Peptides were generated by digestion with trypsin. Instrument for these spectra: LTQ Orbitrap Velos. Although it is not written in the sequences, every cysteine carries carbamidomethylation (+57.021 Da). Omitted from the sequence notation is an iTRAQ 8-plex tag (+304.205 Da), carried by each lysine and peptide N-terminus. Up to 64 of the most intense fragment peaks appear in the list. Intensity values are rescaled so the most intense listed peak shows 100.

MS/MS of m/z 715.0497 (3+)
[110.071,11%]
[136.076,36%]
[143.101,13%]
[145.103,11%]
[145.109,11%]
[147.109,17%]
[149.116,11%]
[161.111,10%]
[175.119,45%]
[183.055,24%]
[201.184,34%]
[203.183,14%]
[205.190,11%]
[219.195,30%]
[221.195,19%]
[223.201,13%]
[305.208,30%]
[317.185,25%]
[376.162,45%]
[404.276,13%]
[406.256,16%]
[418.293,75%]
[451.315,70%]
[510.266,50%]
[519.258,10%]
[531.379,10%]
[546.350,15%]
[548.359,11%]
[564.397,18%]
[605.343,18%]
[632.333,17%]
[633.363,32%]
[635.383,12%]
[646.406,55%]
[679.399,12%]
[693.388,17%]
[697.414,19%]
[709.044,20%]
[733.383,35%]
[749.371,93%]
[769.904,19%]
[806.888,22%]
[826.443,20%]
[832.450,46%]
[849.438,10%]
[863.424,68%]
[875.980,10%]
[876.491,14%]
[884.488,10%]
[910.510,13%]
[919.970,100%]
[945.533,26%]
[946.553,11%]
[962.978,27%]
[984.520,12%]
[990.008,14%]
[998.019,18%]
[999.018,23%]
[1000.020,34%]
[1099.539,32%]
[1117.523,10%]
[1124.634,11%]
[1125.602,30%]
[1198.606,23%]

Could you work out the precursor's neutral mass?
The calculation (m/z − 1.00728) × 3 returns 2142.127 Da.

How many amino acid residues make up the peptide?
A total of 16 residues.

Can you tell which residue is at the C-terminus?
R (arginine).

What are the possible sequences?
1. LQM[Oxidation]YGADVIVTIQSER (prob. 0.99)

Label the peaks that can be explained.
mz,ion
136.076,Imm-Y
175.119,y1+
418.293,b1+
519.258,y4+
546.350,b2+
632.333,y5+
693.388,b3+
709.044,parent-H2O+++
733.383,y6+
832.450,y7+
863.424,y15++
945.533,y8+
984.520,b6+
1099.539,b7+
1198.606,b8+

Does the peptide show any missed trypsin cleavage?
None present.

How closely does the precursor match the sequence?
Using the theoretical m/z of 715.0505, one obtains an error of -1.2 ppm.

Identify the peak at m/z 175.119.
m/z 175.119, ion y1+, the last residue (R), charge 1+.

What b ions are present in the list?
b1, b2, b3, b6, b7 and b8.